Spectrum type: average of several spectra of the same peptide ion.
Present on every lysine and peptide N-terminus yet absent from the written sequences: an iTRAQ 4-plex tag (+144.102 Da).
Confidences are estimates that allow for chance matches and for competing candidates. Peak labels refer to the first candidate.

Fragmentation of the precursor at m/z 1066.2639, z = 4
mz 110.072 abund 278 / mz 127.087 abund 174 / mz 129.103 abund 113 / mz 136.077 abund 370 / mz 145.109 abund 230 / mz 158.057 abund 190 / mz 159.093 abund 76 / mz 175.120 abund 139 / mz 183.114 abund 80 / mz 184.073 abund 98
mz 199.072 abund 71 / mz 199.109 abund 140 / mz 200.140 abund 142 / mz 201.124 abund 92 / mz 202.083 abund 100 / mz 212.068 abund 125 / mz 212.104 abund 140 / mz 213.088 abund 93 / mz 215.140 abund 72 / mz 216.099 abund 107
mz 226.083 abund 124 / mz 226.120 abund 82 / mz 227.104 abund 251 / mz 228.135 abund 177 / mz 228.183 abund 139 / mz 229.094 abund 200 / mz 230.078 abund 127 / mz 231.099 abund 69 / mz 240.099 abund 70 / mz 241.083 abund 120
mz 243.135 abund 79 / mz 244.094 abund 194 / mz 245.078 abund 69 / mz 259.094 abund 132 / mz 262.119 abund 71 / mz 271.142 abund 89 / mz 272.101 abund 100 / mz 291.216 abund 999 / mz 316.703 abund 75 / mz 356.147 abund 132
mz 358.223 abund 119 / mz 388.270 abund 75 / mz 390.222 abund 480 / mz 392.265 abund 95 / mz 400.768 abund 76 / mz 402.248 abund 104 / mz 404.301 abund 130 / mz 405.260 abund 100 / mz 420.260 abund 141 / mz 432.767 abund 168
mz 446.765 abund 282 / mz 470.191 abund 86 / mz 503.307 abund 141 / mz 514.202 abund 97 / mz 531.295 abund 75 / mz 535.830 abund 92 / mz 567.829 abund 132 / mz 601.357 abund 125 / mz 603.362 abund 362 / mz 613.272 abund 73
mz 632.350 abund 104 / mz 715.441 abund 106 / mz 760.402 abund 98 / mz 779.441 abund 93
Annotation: 291.216 y(1)+ +K, 420.260 y(2)+ +E, 316.703 b(3)++ +KSQ, 779.441 b(4)+ +M[+15.9949], 390.222 b(4)++, 446.765 b(5)++ +I, 503.307 b(6)++ +L, 567.829 b(7)++ +E, 632.350 b(8)++ +E, 402.248 y(2)-H2O+, 531.295 y(3)-NH3+, 760.402 y(5)-CH4SO+, 715.441 b(4)-CH4SO+, 356.147 int. EEP, 470.191 int. PEEN, 145.109 tag ion
Top candidate: KSQM[+15.9949]ILEEEPEENFEEDADEELNKLM[+15.9949]EQEK [90%]
PTMs: oxidation on M4 and oxidation on M26
Chemical formula: C169[13C]12H289N41[15N]4O68S2
Calculated monoisotopic mass: 4261.0265 Da
Intensity explained: 35%
Residues whose order the peaks leave open: K1-Q3, E9-Q28

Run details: Derived from Plasmodium falciparum. Fragmentation by HCD.